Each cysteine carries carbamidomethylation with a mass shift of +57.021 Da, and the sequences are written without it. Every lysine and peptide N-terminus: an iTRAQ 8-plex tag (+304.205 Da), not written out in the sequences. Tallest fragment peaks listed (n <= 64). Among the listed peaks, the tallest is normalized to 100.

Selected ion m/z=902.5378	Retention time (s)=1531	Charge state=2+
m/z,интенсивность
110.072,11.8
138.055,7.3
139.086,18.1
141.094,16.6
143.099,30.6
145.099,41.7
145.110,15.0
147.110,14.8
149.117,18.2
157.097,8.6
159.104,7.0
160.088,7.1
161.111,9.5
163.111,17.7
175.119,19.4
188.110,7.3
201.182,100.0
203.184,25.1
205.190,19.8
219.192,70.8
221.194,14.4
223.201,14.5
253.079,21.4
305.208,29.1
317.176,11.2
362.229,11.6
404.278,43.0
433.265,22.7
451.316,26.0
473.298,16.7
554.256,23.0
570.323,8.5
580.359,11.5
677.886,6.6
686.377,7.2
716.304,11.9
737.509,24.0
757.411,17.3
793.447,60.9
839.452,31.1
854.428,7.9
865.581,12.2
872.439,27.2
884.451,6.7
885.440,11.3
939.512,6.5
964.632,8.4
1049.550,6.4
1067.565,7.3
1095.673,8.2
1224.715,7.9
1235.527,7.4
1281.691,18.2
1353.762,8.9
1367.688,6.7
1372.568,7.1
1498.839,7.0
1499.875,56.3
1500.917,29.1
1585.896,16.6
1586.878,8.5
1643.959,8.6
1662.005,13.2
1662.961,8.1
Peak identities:
- y1+, 451.316
- b1+, 737.509
- y2+, 580.359
- b6+, 1353.762
- b3+, 964.632
- b4+, 1095.673
- b5+, 1224.715
- y6+, 1067.565
- y5+, 939.512
- y6-H2O+, 1049.550
Candidates, best first:
1. KQVMEEK (0.85)
2. none of these (0.15)
Modifications: only the fixed ones
Chemical formula: C58[13C]21H138N19[15N]3O22S
Calculated mass: 1803.0692 Da
Mass error: -4.5 ppm
Explained intensity: 10%
Cleavages seen: 6 of 6
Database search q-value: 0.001
Protein match: Proteasome subunit alpha type (C7M84_009489, A0A3R7PNG1)
Protein positions: 203-209
Measured neutral mass: 1803.061 Da
Peptide ends: one end was not made by the enzyme
Order not fixed by the main ion series: none

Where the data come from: Sample origin: Penaeus vannamei. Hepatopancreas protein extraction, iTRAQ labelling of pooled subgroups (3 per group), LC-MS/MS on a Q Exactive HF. Sample conditions: material: hepatopancreas; treatment: white spot syndrome virus infection; time: 12 h post infection. The peptides come from proteins digested with trypsin. MS/MS acquired on Q Exactive HF.